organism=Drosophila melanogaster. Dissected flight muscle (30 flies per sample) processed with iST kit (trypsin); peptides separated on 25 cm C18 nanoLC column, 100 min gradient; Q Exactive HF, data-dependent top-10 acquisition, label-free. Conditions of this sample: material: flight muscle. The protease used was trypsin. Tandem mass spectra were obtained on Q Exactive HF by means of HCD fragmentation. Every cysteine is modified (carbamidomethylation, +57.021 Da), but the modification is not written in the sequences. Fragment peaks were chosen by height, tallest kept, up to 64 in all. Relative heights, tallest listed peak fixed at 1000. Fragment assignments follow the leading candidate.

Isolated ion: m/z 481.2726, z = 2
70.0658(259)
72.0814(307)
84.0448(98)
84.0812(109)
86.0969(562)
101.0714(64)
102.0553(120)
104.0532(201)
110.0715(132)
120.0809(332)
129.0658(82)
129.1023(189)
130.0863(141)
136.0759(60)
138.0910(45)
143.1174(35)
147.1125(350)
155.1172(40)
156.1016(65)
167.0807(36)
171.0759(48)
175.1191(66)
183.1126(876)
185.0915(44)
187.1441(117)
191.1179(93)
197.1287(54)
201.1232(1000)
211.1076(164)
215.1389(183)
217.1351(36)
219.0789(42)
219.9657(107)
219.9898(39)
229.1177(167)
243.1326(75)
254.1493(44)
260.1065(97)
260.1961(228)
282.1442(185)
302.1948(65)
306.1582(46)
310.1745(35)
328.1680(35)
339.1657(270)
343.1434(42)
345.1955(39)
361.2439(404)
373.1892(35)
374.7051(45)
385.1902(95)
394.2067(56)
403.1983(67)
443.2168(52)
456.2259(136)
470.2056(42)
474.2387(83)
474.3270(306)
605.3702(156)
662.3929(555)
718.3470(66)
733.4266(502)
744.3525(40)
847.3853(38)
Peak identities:
147.1125,y1
260.1961,y2
361.2439,y3
474.3270,y4
605.3702,y5
662.3929,y6
733.4266,y7
229.1177,b2
129.1023,y1-18
130.0863,y1-17
211.1076,b2-18
282.1442,b3-18
339.1657,b4-18
470.2056,b5-18
102.0553,a1
201.1232,a2
101.0714,internal-AG-28
129.0658,internal-AG
187.1441,internal-IT-28
197.1287,internal-IT-18
215.1389,internal-IT
260.1065,internal-AGM
373.1892,internal-AGMI
403.1983,internal-GMIT
72.0814,imm V
84.0448,imm E-18
84.0812,imm K-17
86.0969,imm L/I
104.0532,imm M
Top hit: EVAGMITLK
Estimated confidence: 99%
PTMs: none
Chemical formula: C42H76N10O13S
Calculated mass: 960.5314 Da
Explained intensity: 67%
Cleavages seen: 7 of 8
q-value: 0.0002
Protein's organism: Drosophila melanogaster
Stretches of unproven order: E1-V2